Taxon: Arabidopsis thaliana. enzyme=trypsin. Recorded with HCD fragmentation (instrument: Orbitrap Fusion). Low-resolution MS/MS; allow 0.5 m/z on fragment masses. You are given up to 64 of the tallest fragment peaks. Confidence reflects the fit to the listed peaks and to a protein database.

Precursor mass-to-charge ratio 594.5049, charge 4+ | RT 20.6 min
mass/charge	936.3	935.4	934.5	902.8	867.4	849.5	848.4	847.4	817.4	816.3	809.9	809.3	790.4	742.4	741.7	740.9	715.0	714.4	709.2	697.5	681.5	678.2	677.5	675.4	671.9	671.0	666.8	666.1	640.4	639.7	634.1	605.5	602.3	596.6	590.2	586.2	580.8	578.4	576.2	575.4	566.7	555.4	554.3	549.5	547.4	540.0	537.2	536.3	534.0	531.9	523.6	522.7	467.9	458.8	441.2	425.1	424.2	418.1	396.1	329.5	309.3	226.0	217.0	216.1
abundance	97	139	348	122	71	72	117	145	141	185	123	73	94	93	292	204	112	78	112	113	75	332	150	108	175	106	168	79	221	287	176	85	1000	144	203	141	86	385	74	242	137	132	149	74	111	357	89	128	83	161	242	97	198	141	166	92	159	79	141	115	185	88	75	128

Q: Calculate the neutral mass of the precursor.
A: With 1.00728 as the proton mass, (m/z − 1.00728) × 4 = 2373.990 Da.

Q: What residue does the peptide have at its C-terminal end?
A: Arginine, symbol R.

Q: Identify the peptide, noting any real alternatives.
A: ESQNLADHSDESQSGDQEKDR (0.99)

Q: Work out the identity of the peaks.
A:
mz,ion
418.1,y3
441.2,b4-H2O
467.9,y8++
531.9,y9++
540.0,y14+++
547.4,y4
549.5,b10++
554.3,b5-H2O
575.4,y10++
578.4,y15+++
590.2,precursor-H2O++++
602.3,y16+++
639.7,y11++ or y17+++
675.4,y5
697.5,y12++
740.9,y13++
790.4,y6
809.3,y14++
847.4,y7
934.5,y8
935.4,y8 13C

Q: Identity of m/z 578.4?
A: The signal at m/z 578.4 corresponds to y15+++, namely the last 15 residues (DHSDESQSGDQEKDR), charge 3+.

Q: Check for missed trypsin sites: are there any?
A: The number of missed sites is 1: after K19.